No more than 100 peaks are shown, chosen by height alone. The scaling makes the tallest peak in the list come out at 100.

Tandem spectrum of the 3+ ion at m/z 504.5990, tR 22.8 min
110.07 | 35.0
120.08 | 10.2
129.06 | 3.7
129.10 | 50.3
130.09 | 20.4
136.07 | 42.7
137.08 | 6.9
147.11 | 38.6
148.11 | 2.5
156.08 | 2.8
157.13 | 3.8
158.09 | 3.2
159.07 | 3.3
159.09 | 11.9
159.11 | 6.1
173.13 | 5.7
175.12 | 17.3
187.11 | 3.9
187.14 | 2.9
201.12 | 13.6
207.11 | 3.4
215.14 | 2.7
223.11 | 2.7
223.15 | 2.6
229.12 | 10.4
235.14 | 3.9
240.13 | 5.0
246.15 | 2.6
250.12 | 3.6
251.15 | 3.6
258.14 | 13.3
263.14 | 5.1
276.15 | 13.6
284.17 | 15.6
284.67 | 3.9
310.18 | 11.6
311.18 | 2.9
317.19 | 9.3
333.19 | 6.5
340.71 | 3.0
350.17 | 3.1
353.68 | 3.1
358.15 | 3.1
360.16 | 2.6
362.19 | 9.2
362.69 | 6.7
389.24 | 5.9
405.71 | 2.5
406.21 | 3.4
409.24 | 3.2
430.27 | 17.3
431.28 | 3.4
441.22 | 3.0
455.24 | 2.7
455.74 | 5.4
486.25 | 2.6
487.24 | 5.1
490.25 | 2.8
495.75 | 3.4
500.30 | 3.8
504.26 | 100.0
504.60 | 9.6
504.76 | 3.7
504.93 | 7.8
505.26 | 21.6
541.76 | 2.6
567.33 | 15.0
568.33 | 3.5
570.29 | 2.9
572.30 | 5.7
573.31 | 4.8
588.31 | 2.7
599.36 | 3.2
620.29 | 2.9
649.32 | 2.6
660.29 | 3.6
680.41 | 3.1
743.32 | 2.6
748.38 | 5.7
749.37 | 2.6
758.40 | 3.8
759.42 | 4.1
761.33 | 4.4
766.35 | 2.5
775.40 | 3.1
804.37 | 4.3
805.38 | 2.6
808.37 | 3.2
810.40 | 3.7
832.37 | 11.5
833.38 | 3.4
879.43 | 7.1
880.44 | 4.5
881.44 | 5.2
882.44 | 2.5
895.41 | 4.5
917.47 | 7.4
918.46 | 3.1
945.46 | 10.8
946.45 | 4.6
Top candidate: TDRTGETALHLAAR [confident, 99%]
Modified residues: none
Calculated mass: 1510.7852 Da
Mass error: -6.6 ppm
Explained intensity: 25%
Bonds covered: 8 of 13
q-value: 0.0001
Precursor neutral mass: 1510.775 Da
Order not fixed by the main ion series: T1-E6
Peaks accounted for: 175.12 is y1, 246.15 is y2, 317.19 is y3, 430.27 is y4, 567.33 is y5, 284.17 is y5(2+), 680.41 is y6, 340.71 is y6(2+), 660.29 is b6, 761.33 is b7, 832.37 is b8, 945.46 is b9, 541.76 is b10(2+), 158.09 is y1-NH3, 743.32 is b7-H2O, 804.37 is a8, 917.47 is a9, 504.60 is parent(3+), 110.07 is immonium H, 284.67 is y5(2+) iso1, 431.28 is y4 iso1, 504.93 is parent(3+) iso1, 568.33 is y5 iso1, 805.38 is a8 iso1, 833.38 is b8 iso1

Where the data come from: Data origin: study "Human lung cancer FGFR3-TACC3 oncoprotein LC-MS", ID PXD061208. The sample was obtained from Homo sapiens. For digestion, trypsin was used. Spectra were acquired by HCD fragmentation; the instrument was Orbitrap Exploris 480.